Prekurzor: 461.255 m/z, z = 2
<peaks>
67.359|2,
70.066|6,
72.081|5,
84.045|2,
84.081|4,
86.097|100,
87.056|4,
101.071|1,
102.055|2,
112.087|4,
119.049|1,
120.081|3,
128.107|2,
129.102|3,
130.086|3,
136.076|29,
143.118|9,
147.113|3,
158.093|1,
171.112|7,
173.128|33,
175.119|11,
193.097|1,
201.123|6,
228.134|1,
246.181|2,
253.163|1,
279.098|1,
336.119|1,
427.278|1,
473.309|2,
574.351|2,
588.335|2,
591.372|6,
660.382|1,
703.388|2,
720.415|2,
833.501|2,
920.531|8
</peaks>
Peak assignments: 147.11 y1, 246.18 y2, 473.31 y4, 588.34 y5, 171.11 b2, 129.10 y1-H2O, 130.09 y1-NH3, 143.12 a2, 228.13 internal VQ, 279.10 internal YD, 336.12 internal GYD, 72.08 V immonium, 84.05 Q-NH3 immonium, 84.08 K-NH3 immonium, 86.10 L/I immonium, 101.07 Q immonium, 136.08 Y immonium
Peptide matches:
* LGYDVQVK [confident]
Modified residues: none
Molecular formula: C42H68N10O13
Monoisotopic mass: 920.4967 Da
Explained intensity: 64%
Cleavages seen: 5 of 7
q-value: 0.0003
Protein match: Arginine-binding extracellular protein ArtP (artP, A0A0B6ACU3)
Location: 80-87
Protein's organism: Priestia megaterium
Observed mass: 920.495 Da

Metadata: Species sampled: Priestia megaterium NBRC 15308 = ATCC 14581. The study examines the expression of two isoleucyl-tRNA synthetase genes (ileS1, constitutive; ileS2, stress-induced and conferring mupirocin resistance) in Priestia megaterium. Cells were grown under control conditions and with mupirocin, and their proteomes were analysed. Protein digestion was performed with trypsin. Spectra from Q Exactive.